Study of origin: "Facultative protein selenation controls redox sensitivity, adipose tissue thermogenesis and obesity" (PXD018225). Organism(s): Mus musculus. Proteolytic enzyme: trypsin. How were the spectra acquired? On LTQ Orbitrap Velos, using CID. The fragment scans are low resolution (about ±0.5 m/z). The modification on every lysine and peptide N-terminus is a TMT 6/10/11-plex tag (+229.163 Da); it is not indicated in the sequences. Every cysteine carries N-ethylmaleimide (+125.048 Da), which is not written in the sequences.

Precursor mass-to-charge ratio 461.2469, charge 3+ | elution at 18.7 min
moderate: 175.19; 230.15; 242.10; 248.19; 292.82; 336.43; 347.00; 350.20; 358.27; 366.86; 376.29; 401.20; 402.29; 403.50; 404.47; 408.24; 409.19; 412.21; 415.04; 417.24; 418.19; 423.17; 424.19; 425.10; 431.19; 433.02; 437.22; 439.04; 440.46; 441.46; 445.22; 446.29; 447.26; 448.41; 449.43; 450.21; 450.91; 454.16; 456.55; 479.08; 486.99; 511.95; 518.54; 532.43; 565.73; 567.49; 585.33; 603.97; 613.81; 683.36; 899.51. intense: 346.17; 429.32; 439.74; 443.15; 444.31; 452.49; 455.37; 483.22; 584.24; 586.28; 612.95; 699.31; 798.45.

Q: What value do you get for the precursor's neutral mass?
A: Mass (neutral) 1380.719 Da, computed as (m/z − 1.00728) × 3.

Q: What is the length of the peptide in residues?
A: 9 residues long.

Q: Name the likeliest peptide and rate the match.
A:
- QCLVTHNGR, 0.99

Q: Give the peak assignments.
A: {"y(5)": 584.24, "parent-H2O(3+)": 455.37, "b(3)": 699.31, "b(2)": 586.28, "y(4)": 483.22, "y(3)": 346.17, "b(4)": 798.45, "y(5)(2+)": 292.82, "b(5)(2+)": 450.21, "b(5)-H2O(2+)": 441.46, "y(4)(2+)": 242.10, "y(6)": 683.36, "b(5)": 899.51, "y(5) iso1": 585.33, "b(1)": 358.27, "y(1)": 175.19}

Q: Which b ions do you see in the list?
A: b1, b2, b3, b4 and b5.

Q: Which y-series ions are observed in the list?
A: y1, y3, y4, y5 and y6.